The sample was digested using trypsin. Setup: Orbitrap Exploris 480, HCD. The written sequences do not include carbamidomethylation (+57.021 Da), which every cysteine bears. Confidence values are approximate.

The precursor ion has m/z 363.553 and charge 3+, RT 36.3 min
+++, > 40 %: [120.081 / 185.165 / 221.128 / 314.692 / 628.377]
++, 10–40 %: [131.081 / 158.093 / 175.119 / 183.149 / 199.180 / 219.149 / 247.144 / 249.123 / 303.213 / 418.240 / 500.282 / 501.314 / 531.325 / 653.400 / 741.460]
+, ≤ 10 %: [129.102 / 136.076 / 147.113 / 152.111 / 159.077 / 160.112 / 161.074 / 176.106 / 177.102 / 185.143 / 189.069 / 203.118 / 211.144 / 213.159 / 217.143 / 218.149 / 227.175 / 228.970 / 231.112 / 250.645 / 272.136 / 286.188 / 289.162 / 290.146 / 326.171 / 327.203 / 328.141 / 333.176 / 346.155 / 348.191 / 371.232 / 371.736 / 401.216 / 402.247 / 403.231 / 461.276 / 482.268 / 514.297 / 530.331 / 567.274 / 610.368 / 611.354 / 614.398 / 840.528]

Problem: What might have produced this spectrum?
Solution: TFVIPIDRK (confidence 99%)

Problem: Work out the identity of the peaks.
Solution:
immonium F 120.081
y1-18 129.102
y1 147.113
y2^2 152.111
internal IP-28 183.149
internal VI-28 185.165
internal IP 211.144
internal VI 213.159
internal FV-28 219.149
a2 221.128
b2-18 231.112
internal FV 247.144
b2 249.123
internal DR 272.136
y2-17 286.188
y2 303.213
y5^2 314.692
internal PID 326.171
b3 348.191
y6^2 371.232
y3-17 401.216
y3 418.240
b4 461.276
internal PIDR 482.268
y4-17 514.297
y4 531.325
y5-18 610.368
y5-17 611.354
y5 628.377
b6-18 653.400
y6 741.460
y7 840.528

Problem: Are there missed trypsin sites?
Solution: Yes, 1; the enzyme did not cut after R8.

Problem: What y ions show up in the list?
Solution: y1, y2, y3, y4, y5, y6 and y7.

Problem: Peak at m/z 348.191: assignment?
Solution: The m/z 348.191 peak is b3, meaning the first 3 residues (TFV), charge 1+.

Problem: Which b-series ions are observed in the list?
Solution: b2, b3 and b4.